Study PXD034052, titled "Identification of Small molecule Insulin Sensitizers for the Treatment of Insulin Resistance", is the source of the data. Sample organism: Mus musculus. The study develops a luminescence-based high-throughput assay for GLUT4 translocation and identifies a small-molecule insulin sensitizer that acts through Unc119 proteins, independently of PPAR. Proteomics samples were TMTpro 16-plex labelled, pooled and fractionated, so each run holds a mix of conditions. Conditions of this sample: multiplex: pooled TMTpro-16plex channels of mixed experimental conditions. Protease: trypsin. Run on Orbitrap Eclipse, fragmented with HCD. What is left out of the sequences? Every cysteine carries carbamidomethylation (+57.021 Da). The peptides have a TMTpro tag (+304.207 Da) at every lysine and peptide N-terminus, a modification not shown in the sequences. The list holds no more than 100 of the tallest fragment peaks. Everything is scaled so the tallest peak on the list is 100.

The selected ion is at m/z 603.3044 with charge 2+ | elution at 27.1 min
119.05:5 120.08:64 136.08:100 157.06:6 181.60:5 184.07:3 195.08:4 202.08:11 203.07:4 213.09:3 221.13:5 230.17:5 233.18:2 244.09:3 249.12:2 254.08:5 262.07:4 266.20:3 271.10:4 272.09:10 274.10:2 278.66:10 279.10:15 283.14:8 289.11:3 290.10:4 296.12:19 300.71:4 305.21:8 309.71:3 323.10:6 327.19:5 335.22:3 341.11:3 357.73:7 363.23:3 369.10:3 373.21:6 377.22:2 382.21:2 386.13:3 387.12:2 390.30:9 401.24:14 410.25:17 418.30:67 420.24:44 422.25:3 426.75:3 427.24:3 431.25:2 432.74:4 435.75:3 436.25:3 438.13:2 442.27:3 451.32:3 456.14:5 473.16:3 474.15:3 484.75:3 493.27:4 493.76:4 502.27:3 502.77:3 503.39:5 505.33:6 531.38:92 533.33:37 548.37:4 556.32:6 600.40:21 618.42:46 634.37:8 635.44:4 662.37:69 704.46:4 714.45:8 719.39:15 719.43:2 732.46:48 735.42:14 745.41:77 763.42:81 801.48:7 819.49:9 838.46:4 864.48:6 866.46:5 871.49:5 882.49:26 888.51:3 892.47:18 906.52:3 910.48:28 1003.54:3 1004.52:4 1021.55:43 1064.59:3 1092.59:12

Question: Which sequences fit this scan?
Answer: DIETFYN
Assignment confidence: 0.90

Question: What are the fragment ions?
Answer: [(136.08, "Y immonium"), (763.42, "b4"), (745.41, "b4-H2O"), (662.37, "b3"), (120.08, "F immonium"), (420.24, "b1"), (533.33, "b2"), (910.48, "b5"), (882.49, "a5"), (296.12, "y2"), (892.47, "b5-H2O"), (279.10, "y2-NH3"), (735.42, "a4"), (634.37, "a3"), (305.21, "whole tag"), (505.33, "a2"), (221.13, "int. TF-CO"), (249.12, "int. TF")]